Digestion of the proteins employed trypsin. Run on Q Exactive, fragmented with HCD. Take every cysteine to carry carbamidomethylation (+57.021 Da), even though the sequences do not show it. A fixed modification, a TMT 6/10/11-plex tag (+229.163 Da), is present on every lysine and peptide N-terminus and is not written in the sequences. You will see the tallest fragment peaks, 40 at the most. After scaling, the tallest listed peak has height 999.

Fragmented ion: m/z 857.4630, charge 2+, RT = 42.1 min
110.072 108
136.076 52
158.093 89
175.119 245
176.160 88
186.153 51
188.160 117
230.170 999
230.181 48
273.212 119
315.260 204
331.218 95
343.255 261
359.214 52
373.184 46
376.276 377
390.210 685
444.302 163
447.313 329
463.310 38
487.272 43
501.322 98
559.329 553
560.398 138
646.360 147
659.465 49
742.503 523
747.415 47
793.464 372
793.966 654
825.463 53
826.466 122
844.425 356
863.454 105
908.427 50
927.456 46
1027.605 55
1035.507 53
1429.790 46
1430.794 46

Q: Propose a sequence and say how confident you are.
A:
#1 LTDSM(+15.99)DM(+15.99)VLAK: 99%

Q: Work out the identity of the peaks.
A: 230.170 -> tag ion, 315.260 -> a1, 343.255 -> b1, 376.276 -> y1, 444.302 -> b2, 447.313 -> y2, 559.329 -> b3, 560.398 -> y3, 646.360 -> b4, 659.465 -> y4, 742.503 -> y5-CH4SO, 825.463 -> p-CH4SO²⁺, 844.425 -> b6-CH4SO, 908.427 -> b6

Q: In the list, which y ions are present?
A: y1, y2, y3 and y4.

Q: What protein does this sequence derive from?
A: Nebulin (Neb, A0A571BF58), residues 2211 to 2221.

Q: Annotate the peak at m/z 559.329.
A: Assignment for m/z 559.329: b3, i.e. the first 3 residues (LTD), charge 1+.